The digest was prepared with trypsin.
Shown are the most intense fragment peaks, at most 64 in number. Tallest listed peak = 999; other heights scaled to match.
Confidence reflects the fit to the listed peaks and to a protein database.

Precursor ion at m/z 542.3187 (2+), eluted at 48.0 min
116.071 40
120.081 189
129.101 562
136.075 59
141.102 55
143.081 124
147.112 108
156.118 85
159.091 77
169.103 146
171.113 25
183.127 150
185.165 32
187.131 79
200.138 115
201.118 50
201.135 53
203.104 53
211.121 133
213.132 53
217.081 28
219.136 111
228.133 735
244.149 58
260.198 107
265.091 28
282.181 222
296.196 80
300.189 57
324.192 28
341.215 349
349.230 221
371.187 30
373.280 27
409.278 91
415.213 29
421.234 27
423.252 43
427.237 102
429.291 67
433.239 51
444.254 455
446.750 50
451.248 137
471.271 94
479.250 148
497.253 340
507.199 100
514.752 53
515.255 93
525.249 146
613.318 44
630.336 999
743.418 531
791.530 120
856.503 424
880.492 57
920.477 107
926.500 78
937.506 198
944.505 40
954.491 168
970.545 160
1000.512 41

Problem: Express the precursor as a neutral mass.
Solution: Taking the proton mass 1.00728 off the m/z and then multiplying by 2 gives 1082.623 Da.

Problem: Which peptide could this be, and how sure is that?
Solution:
1. INLIWPATR: 99%

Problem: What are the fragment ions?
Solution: 444.254 is y4 | 630.336 is y5 | 743.418 is y6 | 856.503 is y7 | 970.545 is y8 | 228.133 is b2 | 341.215 is b3 | 324.192 is b3-NH3 | 200.138 is a2 | 159.091 is imm W

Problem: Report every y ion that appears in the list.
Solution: y4, y5, y6, y7 and y8.